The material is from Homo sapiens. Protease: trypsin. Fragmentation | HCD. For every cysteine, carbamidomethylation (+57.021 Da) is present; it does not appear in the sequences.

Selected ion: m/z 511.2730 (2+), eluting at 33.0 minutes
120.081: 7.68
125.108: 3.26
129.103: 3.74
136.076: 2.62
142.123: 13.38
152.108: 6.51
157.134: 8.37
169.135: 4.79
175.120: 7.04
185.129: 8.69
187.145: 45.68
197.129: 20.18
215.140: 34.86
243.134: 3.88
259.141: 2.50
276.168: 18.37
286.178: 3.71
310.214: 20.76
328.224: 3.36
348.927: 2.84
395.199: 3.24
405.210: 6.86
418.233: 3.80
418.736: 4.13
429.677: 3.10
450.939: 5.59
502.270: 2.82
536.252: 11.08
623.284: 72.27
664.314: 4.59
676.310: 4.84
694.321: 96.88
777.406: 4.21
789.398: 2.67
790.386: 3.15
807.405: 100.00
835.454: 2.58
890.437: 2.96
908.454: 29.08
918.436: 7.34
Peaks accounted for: 175.120 = y1+ +R | 276.168 = y2+ +T | 405.210 = y3+ +E | 536.252 = y4+ +M | 623.284 = y5+ +S | 694.321 = y6+ +A | 807.405 = y7+ +L | 908.454 = y8+ +T | 215.140 = b2+ +LT | 328.224 = b3+ +L | 259.141 = y2-NH3+ | 676.310 = y6-H2O+ | 789.398 = y7-H2O+ | 790.386 = y7-NH3+ | 395.199 = y7-H2O++ | 890.437 = y8-H2O+ | 197.129 = b2-H2O+ | 310.214 = b3-H2O+ | 187.145 = a2+ | 502.270 = p-H2O++ | 157.134 = int. LA-CO | 185.129 = int. LA | 286.178 = int. TLA
Assignment: LTLASMETR
Est. probability: 99%
Modified residues: none
Monoisotopic mass: 1020.5274 Da
Mass error: +4.0 ppm
Explained intensity: 86%
Bonds covered: 8 of 8
Protein match: Photoreceptor-specific nuclear receptor (NR2E3, Q9Y5X4)
Location: 293-301
Organism: Homo sapiens
Neutral mass: 1020.531 Da
Order not shown by the fragments: none